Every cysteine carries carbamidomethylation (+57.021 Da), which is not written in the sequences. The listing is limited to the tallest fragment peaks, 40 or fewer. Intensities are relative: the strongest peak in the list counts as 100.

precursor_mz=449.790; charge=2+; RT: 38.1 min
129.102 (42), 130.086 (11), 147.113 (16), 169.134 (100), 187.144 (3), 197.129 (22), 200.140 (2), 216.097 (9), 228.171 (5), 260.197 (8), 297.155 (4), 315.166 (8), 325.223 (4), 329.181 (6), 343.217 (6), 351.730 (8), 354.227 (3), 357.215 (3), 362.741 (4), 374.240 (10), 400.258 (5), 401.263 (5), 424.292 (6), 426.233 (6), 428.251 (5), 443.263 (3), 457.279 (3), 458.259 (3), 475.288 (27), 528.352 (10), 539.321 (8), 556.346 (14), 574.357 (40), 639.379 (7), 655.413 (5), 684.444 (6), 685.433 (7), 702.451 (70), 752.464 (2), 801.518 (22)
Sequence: PVKVTNIK [99%]
Modifications: none | Calculated monoisotopic mass: 897.5648 Da | Matched intensity: 90% | Cleavages seen: 7 of 7 | Protein: Argininosuccinate synthase (Ass1, P16460) | Location: 232-239 | Taxon: Mus musculus | Neutral mass: 897.565 Da | Peptide ends: one end was not made by the enzyme | Stretches of unproven order: none
Matched peaks: y1-H2O (129.102), y1-NH3 (130.086), y1 (147.113), a2 (169.134), b2 (197.129), int. TN (216.097), int. VK (228.171), y2 (260.197), int. VTN-H2O (297.155), int. VTN (315.166), b3 (325.223), int. TNI (329.181), y6-NH3(2+) (343.217), y6(2+) (351.730), y3-NH3 (357.215), y3 (374.240), y7(2+) (401.263), b4 (424.292), int. VTNI (428.251), int. KVTN (443.263), y4-H2O (457.279), y4-NH3 (458.259), y4 (475.288), y5-H2O (556.346), y5 (574.357), b6 (639.379), y6-H2O (684.444), y6 (702.451), b7 (752.464), y7 (801.518)

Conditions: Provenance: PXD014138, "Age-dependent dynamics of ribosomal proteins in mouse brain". The analysed material came from Mus musculus. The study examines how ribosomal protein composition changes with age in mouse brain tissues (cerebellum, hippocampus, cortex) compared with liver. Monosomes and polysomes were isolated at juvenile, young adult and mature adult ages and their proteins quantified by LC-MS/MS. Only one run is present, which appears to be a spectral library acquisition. Experimental condition: strain: CD-1 IGS. Protease for the digest: trypsin. Recorded on Orbitrap Fusion.